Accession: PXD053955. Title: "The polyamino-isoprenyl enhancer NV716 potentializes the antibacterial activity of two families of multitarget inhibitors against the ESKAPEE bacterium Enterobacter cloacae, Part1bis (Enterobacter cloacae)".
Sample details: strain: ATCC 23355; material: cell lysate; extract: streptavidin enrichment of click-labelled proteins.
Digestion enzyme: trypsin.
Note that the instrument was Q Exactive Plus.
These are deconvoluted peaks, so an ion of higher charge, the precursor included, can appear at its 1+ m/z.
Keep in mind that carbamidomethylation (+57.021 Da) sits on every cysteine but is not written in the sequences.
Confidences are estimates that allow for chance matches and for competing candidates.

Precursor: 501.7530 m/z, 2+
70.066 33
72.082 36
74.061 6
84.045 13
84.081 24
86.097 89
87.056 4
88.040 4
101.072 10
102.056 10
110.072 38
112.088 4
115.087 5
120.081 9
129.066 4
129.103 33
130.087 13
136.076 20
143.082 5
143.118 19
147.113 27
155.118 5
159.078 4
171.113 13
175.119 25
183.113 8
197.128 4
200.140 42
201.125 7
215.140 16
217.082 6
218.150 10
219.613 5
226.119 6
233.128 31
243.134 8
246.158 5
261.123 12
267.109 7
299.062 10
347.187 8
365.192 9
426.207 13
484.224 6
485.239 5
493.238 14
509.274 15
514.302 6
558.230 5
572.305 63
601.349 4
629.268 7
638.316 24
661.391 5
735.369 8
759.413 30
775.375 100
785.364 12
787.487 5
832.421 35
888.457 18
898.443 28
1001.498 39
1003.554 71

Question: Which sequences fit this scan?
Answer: NLHEYQAK
Assignment confidence: 99%

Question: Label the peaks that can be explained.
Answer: {"Imm-E-18": 84.045, "Imm-K-17": 84.081, "Imm-L/I": 86.097, "a1": 87.056, "Imm-Q": 101.072, "Imm-E": 102.056, "Imm-H": 110.072, "y1-18": 129.103, "y1-17": 130.087, "Imm-Y": 136.076, "y1": 147.113, "a2": 200.140, "y2-17": 201.125, "y2": 218.150, "b3-18": 347.187, "b3": 365.192, "p-17^2": 493.238, "y4": 509.274, "internal HEYQ": 558.230, "y5": 638.316, "y6": 775.375, "b6": 785.364, "y7": 888.457}

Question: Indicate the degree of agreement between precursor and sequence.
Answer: The theoretical value, m/z 501.7538, yields a relative error of -1.6 ppm.

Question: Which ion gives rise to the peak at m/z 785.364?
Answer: m/z 785.364 = b6; the first 6 residues (NLHEYQ), charge 1+.

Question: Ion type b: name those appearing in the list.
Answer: b3 and b6.